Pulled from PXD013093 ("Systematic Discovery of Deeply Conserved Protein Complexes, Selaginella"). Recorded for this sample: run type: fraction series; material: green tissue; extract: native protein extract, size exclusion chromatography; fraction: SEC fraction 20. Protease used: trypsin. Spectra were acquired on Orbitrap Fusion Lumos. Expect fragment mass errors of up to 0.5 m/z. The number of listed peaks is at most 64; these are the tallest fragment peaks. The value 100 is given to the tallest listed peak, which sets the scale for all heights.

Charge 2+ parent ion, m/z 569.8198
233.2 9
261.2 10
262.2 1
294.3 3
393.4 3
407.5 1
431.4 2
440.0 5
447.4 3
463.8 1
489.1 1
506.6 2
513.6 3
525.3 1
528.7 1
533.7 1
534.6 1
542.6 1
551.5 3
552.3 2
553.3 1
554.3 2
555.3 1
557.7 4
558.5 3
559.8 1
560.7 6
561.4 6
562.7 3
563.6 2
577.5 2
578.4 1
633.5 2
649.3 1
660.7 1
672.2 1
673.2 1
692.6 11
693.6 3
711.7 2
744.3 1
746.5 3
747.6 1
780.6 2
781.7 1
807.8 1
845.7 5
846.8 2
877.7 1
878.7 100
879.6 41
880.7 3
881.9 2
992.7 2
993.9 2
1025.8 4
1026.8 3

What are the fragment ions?
ion	m/z
y2 +FK	294.3
y3 +V	393.4
y5 +AL	577.5
y6 +D	692.6
y7 +W	878.7
y7++	440.0
y8 +F	1025.8
y8++	513.6
b2 +LF	261.2
b3 +W	447.4
b6 +DAL	746.5
b7 +V	845.7
a2	233.2
y6 isotope	693.6
b6 isotope	747.6
b7 isotope	846.8
y7 isotope	879.6
y8 isotope	1026.8

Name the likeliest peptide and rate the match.
LFWDALVFK
ID confidence: confident
Alternative assignments: n/a

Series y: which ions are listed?
y2, y3, y5, y6, y7 and y8.

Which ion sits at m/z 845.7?
That peak, m/z 845.7, is b7: the first 7 residues (LFWDALV), charge 1+.

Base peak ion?
m/z 878.7, ion y7, the last 7 residues (WDALVFK), charge 1+.

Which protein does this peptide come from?
AMP-dependent synthetase/ligase domain-containing protein (SELMODRAFT_97046, D8RNG6), residues 413 to 421; number of other genes with the same peptide: 1.